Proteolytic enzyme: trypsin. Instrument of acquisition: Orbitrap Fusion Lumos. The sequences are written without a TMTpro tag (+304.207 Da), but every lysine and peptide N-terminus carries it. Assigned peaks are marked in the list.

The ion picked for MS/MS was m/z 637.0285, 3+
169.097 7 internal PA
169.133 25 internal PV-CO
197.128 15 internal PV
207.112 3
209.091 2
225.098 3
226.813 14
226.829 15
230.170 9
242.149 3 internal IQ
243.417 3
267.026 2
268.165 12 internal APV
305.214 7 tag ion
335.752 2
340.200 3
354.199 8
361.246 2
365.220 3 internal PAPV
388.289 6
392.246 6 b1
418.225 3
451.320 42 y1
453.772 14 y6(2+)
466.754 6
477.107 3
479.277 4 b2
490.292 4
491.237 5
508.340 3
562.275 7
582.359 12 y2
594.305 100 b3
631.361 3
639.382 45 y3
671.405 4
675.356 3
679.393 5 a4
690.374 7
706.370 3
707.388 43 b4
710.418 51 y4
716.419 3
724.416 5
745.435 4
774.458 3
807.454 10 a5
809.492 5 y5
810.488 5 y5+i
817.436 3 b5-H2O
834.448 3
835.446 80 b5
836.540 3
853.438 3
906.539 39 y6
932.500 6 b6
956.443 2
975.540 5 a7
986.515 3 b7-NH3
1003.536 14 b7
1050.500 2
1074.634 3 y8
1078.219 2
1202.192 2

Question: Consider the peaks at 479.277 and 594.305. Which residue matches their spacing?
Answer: Subtraction gives 115.028, which matches the residue mass of aspartate (D) (115.027).

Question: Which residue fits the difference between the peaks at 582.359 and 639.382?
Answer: The distance between the peaks is 57.023, which fits the residue mass of glycine (G), 57.021.

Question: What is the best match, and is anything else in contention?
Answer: SSDIQPAPVAGMK - almost certain

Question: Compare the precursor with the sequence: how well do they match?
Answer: Using the theoretical m/z of 637.0285, one obtains an error of 0.0 ppm.

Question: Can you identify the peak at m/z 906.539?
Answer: The m/z 906.539 peak is y6, meaning the last 6 residues (PVAGMK), charge 1+.

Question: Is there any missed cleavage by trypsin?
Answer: No missed cleavages.

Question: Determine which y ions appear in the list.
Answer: y1, y2, y3, y4, y5, y6 and y8.